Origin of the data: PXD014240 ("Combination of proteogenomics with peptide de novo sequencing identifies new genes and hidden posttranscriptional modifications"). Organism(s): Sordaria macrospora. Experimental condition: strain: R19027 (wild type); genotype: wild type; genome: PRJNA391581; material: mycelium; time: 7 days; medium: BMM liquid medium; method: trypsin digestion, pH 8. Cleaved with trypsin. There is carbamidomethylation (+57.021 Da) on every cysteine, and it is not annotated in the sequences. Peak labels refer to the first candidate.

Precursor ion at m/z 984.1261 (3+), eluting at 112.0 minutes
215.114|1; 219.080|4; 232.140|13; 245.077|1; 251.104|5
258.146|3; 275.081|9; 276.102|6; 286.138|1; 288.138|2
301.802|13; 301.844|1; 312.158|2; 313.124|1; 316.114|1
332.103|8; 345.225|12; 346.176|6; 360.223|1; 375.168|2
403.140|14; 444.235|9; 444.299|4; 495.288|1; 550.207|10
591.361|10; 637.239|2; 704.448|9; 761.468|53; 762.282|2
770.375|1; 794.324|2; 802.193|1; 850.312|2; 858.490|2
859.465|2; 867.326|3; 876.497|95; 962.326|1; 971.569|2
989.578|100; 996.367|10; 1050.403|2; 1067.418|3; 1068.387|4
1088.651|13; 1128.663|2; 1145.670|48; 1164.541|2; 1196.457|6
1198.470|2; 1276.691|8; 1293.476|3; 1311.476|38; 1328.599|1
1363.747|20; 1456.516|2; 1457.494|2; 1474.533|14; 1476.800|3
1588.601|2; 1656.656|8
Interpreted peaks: y(2) +GR (232.140) | y(3) +L (345.225) | y(4) +V (444.299) | y(5) +F (591.361) | y(6) +L (704.448) | y(7) +G (761.468) | y(8) +N(deam) (876.497) | y(9) +L (989.578) | y(9)(2+) (495.288) | y(10) +V (1088.651) | y(11) +G (1145.670) | y(12) +M (1276.691) | y(13) +S (1363.747) | y(14) +L (1476.800) | b(2) +NC (275.081) | b(3) +G (332.103) | b(4) +A (403.140) | b(5) +F (550.207) | b(6) +S (637.239) | b(8) +TE (867.326) | b(9) +E (996.367) | b(10) +A (1067.418) | b(11) +E (1196.457) | b(12) +D (1311.476) | b(13) +Y (1474.533) | y(2)-NH3 (215.114) | y(8)-NH3 (859.465) | y(11)-NH3 (1128.663) | b(8)-NH3 (850.312) | b(10)-NH3 (1050.403) | b(12)-H2O (1293.476) | b(13)-H2O (1456.516) | b(13)-NH3 (1457.494) | b(15)-H2O (1656.656) | internal SM (219.080) | internal ED (245.077) | internal SMG (276.102) | internal LN(deam)G (286.138) | internal MGV (288.138) | internal AED (316.114) | internal SMGV (375.168)
Assignment: NCGAFSTEEAEDYLSMGVLN(deam)GLFVLGR
Reliability: almost certain, 99%
Modified residues: deamidation on N20 | Calculated mass: 2949.3525 Da | Mass error: +1.4 ppm | Share of listed intensity explained: 89% | Bond coverage: 23 of 26 | Protein: ATP citrate synthase (acl1, A0A8S8ZNB4) | Location: 599-625 | Species: Sordaria macrospora | Order not fixed by the main ion series: N1-C2, T7-E8, G26-R27